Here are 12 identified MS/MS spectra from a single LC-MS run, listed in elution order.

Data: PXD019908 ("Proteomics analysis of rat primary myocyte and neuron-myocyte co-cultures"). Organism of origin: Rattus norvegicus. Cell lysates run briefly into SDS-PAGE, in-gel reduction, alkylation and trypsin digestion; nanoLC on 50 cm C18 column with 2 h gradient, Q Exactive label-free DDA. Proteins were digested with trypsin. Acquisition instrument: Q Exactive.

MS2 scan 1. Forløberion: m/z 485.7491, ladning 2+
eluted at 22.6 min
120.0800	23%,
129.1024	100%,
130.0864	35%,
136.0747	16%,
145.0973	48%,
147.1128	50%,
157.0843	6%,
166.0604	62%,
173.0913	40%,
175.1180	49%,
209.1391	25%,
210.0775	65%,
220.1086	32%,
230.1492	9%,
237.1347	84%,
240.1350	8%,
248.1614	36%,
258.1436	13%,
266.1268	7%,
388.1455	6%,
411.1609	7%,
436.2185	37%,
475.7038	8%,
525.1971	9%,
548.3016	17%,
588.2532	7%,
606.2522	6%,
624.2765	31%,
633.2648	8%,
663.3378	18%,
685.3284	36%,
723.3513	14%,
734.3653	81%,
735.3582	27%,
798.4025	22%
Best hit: VHADSNVTK
Estimated probability: 99%
Modified residues: none | Chemical formula: C40H67N13O15 | Calculated mass: 969.4880 Da | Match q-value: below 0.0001 | Residues whose order the peaks leave open: S5-N6
Marked peaks:
147.1128	y1 +K
248.1614	y2 +T
548.3016	y5 +SNV
663.3378	y6 +D
734.3653	y7 +A
436.2185	y8++ +H
237.1347	b2 +VH
624.2765	b6
723.3513	b7 +V
129.1024	y1-H2O
130.0864	y1-NH3
230.1492	y2-H2O
606.2522	b6-H2O
209.1391	a2
388.1455	ADSN internal
411.1609	HADS internal

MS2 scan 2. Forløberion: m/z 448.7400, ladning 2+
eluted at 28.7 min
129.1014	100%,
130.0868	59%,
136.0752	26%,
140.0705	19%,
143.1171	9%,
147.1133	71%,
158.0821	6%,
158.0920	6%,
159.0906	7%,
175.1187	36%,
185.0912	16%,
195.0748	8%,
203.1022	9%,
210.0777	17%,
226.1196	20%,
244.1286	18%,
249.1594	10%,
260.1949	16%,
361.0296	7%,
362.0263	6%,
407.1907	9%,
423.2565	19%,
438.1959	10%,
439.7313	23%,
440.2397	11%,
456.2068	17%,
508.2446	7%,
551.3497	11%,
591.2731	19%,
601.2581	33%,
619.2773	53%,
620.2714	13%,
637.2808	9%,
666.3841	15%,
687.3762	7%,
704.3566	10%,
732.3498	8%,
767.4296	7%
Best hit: ETDKYIK
Estimated probability: 99%
Modified residues: none | Chemical formula: C40H65N9O14 | Calculated mass: 895.4651 Da | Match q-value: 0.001 | Residues whose order the peaks leave open: none
Marked peaks:
147.1133	y1 +K
260.1949	y2 +I
423.2565	y3 +Y
551.3497	y4 +K
666.3841	y5 +D
767.4296	y6 +T
637.2808	b5
129.1014	y1-H2O
130.0868	y1-NH3
456.2068	b4-H2O
619.2773	b5-H2O
732.3498	b6-H2O
203.1022	a2
439.7313	precursor-H2O++
244.1286	DK internal
407.1907	DKY internal
136.0752	imm(Y)

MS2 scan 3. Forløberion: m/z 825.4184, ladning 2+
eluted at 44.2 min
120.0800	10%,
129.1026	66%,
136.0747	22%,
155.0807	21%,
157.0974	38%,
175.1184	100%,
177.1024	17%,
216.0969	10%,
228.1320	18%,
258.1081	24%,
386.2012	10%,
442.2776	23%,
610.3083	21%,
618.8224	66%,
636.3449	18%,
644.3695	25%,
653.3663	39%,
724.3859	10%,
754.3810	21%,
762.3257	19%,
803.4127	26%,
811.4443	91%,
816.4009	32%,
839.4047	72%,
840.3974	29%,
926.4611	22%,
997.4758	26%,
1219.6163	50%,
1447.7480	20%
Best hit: GVAGEPGRDGTPGGPGIR
Estimated probability: 90%
Modified residues: none | Chemical formula: C68H112N24O24 | Calculated mass: 1648.8281 Da | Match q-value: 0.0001 | Residues whose order the peaks leave open: G1-V2, G4-E5, P6-R8, G10-T11, P12-G14, P15-I17
Marked peaks:
175.1184	y1 +R
442.2776	y4 +PGI
653.3663	y7 +PGG
811.4443	y9 +GT
926.4611	y10 +D
618.8224	y13++ +PGR
157.0974	b2 +GV
228.1320	b3 +A
724.3859	b8
839.4047	b9 +D
997.4758	b11 +GT
636.3449	y7-NH3
1219.6163	y13-NH3
610.3083	y13-NH3++
129.1026	a2
816.4009	precursor-H2O++
155.0807	PG internal
258.1081	AGE internal

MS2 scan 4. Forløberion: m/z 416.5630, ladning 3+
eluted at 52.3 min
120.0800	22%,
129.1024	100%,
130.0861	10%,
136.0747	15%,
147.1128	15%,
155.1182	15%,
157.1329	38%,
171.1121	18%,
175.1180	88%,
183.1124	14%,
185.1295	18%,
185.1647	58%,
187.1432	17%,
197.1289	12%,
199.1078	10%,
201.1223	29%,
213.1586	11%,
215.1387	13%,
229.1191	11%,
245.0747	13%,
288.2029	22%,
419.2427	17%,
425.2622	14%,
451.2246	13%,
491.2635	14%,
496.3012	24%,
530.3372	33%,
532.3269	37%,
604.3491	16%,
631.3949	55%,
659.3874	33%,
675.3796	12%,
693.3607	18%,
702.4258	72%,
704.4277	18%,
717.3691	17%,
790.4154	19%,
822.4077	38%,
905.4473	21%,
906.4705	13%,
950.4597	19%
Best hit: LALQENKFER
Estimated probability: 99%
Modified residues: none | Chemical formula: C55H90N16O17 | Calculated mass: 1246.6670 Da | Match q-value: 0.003 | Residues whose order the peaks leave open: L1-A2, N6-K7, F8-E9
Marked peaks:
175.1180	y1 +R
451.2246	y3 +FE
693.3607	y5 +NK
822.4077	y6 +E
950.4597	y7 +Q
185.1295	b2 +LA
157.1329	a2
120.0800	imm(F)
Probably mixed in: KAVLMIR (2+, m/z 415.77): y2 288.2029, y3 419.2427, y4 532.3269, y5 631.3949, y6 702.4258

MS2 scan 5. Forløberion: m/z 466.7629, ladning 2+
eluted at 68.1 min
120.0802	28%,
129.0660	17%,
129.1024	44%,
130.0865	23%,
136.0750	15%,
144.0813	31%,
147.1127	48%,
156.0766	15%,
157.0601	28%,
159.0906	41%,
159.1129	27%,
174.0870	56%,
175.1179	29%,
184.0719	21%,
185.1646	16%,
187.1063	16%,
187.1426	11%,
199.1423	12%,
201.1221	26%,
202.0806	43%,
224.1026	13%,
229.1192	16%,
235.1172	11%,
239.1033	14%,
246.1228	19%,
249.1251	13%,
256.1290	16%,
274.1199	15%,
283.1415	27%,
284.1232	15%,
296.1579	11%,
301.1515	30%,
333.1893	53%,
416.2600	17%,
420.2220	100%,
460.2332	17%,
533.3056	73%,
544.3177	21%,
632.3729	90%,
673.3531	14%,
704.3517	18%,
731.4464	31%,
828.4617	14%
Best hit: NSVVISWK
Estimated probability: 99%
Modified residues: none | Chemical formula: C43H69N11O12 | Calculated mass: 931.5127 Da | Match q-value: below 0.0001 | Residues whose order the peaks leave open: N1-S2
Marked peaks:
147.1127	y1 +K
333.1893	y2 +W
420.2220	y3 +S
533.3056	y4 +I
632.3729	y5 +V
731.4464	y6 +V
202.0806	b2 +NS
301.1515	b3 +V
129.1024	y1-H2O
130.0865	y1-NH3
184.0719	b2-H2O
283.1415	b3-H2O
284.1232	b3-NH3
174.0870	a2
159.1129	SV-CO internal
187.1063	SV internal
199.1423	VV internal
201.1221	IS internal
159.0906	imm(W)

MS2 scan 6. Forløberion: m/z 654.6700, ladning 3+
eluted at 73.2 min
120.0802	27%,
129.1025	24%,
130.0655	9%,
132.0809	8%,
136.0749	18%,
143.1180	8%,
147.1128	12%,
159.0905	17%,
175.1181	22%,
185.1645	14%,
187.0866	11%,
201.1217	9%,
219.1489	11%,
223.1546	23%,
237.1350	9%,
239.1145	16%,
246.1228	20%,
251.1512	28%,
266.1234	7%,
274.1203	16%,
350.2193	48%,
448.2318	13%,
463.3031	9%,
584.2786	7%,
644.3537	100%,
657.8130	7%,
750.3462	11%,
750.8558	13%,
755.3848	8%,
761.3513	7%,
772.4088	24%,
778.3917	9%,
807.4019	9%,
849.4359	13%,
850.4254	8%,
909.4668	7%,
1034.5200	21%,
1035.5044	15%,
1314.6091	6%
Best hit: LVHLWSSETHQPVWSR
Estimated probability: 90%
Modified residues: none | Chemical formula: C90H132N26O24 | Calculated mass: 1960.9908 Da | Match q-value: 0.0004 | Residues whose order the peaks leave open: L1-H3, W5-T9, P12-V13, W14-S15
Marked peaks:
175.1181	y1 +R
448.2318	y3 +WS
644.3537	y5 +PV
772.4088	y6 +Q
909.4668	y7 +H
750.3462	y12++
350.2193	b3 +LVH
463.3031	b4 +L
755.3848	y6-NH3
185.1645	a2
223.1546	HL-CO internal
237.1350	VH internal
239.1145	TH internal
246.1228	WS-CO internal
251.1512	HL internal
266.1234	HQ internal
274.1203	WS internal
159.0905	imm(W)

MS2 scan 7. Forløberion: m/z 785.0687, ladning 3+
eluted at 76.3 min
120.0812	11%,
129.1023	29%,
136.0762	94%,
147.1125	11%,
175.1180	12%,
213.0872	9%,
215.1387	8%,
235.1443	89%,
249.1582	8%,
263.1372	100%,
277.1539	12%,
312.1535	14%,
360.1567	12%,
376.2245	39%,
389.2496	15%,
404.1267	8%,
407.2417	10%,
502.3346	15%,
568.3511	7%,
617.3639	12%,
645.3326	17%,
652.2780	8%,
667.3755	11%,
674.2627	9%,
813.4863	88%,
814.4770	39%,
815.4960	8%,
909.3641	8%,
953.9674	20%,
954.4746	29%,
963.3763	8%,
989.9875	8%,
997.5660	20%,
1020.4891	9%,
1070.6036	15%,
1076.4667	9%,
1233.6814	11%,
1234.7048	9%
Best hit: VYLAPDGTSSEYGSIPVDINKK
Estimated probability: 90%
Modified residues: none | Chemical formula: C105H165N25O36 | Calculated mass: 2352.1849 Da | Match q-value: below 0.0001 | Residues whose order the peaks leave open: V1-Y2, P5-E11, G13-I15, P16-V17, N20-K21
Marked peaks:
147.1125	y1 +K
389.2496	y3 +NK
502.3346	y4 +I
617.3639	y5 +D
813.4863	y7 +PV
407.2417	y7++
1070.6036	y10 +GSI
1233.6814	y11 +Y
953.9674	y18++
263.1372	b2 +VY
376.2245	b3 +L
129.1023	y1-H2O
235.1443	a2
213.0872	PD internal
249.1582	YL-CO internal
277.1539	YL internal
312.1535	PVD internal
667.3755	PVDINK internal
136.0762	imm(Y)
954.4746	y18++ M+1

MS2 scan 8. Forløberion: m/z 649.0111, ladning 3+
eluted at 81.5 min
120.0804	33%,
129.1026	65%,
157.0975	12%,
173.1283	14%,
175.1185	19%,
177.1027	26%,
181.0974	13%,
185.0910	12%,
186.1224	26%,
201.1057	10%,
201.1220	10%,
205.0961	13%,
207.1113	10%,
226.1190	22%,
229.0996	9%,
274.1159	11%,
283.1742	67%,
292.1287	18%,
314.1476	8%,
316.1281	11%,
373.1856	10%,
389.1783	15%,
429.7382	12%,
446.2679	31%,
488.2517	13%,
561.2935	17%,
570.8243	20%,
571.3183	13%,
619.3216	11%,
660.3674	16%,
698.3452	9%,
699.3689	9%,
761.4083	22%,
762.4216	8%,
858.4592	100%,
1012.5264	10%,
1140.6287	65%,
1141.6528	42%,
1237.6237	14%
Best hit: MPSFGVSVPGKPTVDASLR
Estimated probability: 99%
Modified residues: none | Chemical formula: C86H141N23O26S | Calculated mass: 1944.0139 Da | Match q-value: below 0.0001 | Residues whose order the peaks leave open: M1-P2, F4-V8, P9-K11, A16-L18
Marked peaks:
175.1185	y1 +R
446.2679	y4 +ASL
561.2935	y5 +D
660.3674	y6 +V
761.4083	y7 +T
858.4592	y8 +P
429.7382	y8++
1140.6287	y11 +PGK
570.8243	y11++
229.0996	b2 +MP
316.1281	b3 +S
201.1057	a2
129.1026	GV-CO internal
157.0975	GV internal
173.1283	TV-CO internal
177.1027	FG-CO internal
185.0910	PS internal
186.1224	GK internal
201.1220	TV internal
205.0961	FG internal
274.1159	SFG-H2O internal
283.1742	PGK internal
292.1287	SFG internal
389.1783	PSFG internal
120.0804	imm(F)

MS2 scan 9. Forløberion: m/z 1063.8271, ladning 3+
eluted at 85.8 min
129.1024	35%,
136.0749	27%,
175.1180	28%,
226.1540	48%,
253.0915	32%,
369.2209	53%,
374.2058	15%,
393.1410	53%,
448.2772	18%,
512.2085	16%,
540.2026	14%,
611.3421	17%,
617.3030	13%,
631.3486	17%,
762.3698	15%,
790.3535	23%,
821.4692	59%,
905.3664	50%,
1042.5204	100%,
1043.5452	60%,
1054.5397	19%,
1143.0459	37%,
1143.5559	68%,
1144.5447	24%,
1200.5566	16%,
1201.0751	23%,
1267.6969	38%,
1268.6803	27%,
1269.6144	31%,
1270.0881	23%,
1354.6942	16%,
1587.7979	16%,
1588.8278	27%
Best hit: YNDFLHDPLSLC[Carbamidomethyl]EAC[Carbamidomethyl]SPKPNAENAISAR
Estimated probability: 90%
Modified residues: carbamidomethylation on C12 and carbamidomethylation on C15 | Chemical formula: C136H209N39O46S2 | Calculated mass: 3188.4655 Da | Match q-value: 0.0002 | Residues whose order the peaks leave open: Y1-D3, L5-H6, P8-C15, S16-K18, P19-E22, N23-A27
Marked peaks:
175.1180	y1 +R
631.3486	y6
1042.5204	y10
1354.6942	y13 +SPK
1143.0459	y21++
1200.5566	y22++ +D
393.1410	b3 +YND
540.2026	b4 +F
790.3535	b6 +LH
905.3664	b7 +D
512.2085	a4
136.0749	imm(Y)
1143.5559	y21++ M+1

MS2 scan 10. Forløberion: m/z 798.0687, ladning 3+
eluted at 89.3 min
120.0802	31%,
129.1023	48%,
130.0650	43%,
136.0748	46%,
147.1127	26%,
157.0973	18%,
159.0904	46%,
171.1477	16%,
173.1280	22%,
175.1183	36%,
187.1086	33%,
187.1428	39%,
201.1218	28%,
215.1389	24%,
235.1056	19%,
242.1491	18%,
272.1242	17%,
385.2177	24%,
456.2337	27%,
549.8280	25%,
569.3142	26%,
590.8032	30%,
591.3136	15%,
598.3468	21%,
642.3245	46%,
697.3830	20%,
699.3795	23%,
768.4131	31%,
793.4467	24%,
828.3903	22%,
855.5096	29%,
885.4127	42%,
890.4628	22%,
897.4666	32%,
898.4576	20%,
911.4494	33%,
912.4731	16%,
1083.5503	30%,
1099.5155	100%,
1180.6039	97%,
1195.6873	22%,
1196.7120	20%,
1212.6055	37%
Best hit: RIDGAEWGVDLPSVEAQLGSHR
Estimated probability: 99%
Modified residues: none | Chemical formula: C103H162N32O34 | Calculated mass: 2391.1931 Da | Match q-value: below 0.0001 | Residues whose order the peaks leave open: R1-D3, G4-E6, V9-D10, S13-V14, G19-H21
Marked peaks:
175.1183	y1 +R
456.2337	y4 +GSH
569.3142	y5 +L
697.3830	y6 +Q
768.4131	y7 +A
897.4666	y8 +E
1083.5503	y10 +SV
1180.6039	y11 +P
590.8032	y11++
385.2177	b3 +RID
642.3245	b6 +GAE
828.3903	b7 +W
885.4127	b8 +G
1099.5155	b10 +VD
1212.6055	b11 +L
129.1023	GV-CO internal
157.0973	GV internal
187.1086	SV internal
242.1491	QL internal
272.1242	GVD internal
159.0904	imm(W)

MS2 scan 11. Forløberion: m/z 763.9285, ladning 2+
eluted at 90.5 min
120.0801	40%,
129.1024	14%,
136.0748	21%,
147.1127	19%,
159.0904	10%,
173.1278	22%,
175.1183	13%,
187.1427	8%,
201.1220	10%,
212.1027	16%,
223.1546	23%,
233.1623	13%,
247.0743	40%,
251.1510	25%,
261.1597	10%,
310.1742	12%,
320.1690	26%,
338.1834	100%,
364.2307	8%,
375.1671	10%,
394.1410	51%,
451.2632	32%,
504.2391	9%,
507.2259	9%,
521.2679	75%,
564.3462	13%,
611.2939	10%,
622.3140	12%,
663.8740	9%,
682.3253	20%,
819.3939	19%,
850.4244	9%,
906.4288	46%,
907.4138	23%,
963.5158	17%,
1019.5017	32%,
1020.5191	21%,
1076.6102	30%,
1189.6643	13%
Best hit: SIHIILDLTPNYK
Estimated probability: 99%
Modified residues: none | Chemical formula: C71H115N17O20 | Calculated mass: 1525.8504 Da | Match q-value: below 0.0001 | Residues whose order the peaks leave open: S1-I2, D7-L8, P10-N11
Marked peaks:
147.1127	y1 +K
310.1742	y2 +Y
521.2679	y4 +PN
622.3140	y5 +T
850.4244	y7 +DL
963.5158	y8 +L
1189.6643	y10 +II
663.8740	y11++ +H
201.1220	b2 +SI
338.1834	b3 +H
451.2632	b4 +I
564.3462	b5 +I
129.1024	y1-H2O
504.2391	y4-NH3
320.1690	b3-H2O
173.1278	a2
212.1027	PN internal
223.1546	IH-CO internal
251.1510	IH internal
364.2307	IHI internal
136.0748	imm(Y)

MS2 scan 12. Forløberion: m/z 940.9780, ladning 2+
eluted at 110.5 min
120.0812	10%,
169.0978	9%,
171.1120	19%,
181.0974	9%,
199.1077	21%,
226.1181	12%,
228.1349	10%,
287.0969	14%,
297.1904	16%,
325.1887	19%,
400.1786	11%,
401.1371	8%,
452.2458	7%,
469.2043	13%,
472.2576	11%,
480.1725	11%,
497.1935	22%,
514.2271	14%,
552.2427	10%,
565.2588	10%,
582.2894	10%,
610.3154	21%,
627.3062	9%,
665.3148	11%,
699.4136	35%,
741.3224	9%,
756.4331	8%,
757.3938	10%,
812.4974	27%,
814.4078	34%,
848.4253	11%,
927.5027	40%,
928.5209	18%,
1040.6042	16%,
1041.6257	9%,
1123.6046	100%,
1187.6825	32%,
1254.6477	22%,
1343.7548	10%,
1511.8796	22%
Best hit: LNDGNLMPVLGFGTFASK
Estimated probability: 99%
Modified residues: none | Chemical formula: C85H133N21O25S | Calculated mass: 1879.9502 Da | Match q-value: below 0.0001 | Residues whose order the peaks leave open: L1-N2, D3-G4, P8-V9, G13-T14, F15-K18
Marked peaks:
452.2458	y4
610.3154	y6 +GT
757.3938	y7 +F
814.4078	y8 +G
927.5027	y9 +L
1123.6046	y11 +PV
1254.6477	y12 +M
228.1349	b2 +LN
400.1786	b4 +DG
514.2271	b5 +N
627.3062	b6 +L
497.1935	b5-NH3
741.3224	b7-NH3
171.1120	LG internal
287.0969	NDG internal
401.1371	NDGN internal
120.0812	imm(F)